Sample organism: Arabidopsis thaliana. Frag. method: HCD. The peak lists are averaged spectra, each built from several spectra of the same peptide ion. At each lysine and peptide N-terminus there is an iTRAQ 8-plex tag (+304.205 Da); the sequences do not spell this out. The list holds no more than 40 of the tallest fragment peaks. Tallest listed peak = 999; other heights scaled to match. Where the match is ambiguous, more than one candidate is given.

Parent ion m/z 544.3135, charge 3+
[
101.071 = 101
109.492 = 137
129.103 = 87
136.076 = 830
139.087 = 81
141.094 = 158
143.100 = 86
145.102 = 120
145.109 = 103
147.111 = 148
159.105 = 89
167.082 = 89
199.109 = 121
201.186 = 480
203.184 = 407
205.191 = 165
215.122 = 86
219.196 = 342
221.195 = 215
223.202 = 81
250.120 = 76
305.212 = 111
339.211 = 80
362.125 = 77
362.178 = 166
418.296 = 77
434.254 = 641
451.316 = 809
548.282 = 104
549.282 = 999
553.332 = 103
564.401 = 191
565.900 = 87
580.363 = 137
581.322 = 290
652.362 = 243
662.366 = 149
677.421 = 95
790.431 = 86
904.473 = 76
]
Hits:
1. EDLQNYIK 99%
Modifications: only the fixed ones | Formula: C59[13C]14H119N17[15N]2O22 | Protein: Probable mitochondrial-processing peptidase subunit beta, mitochondrial (MPPbeta, Q42290) | Residues: 264-271 | Protein's organism: Arabidopsis thaliana
Fragment annotation:
- imm. Q, 101.071
- imm. Y, 136.076
- cleaved tag, 305.212
- b1, 434.254
- y1, 451.316
- b2, 549.282
- y2, 564.401
- b3, 662.366
- b4, 790.431
- b5, 904.473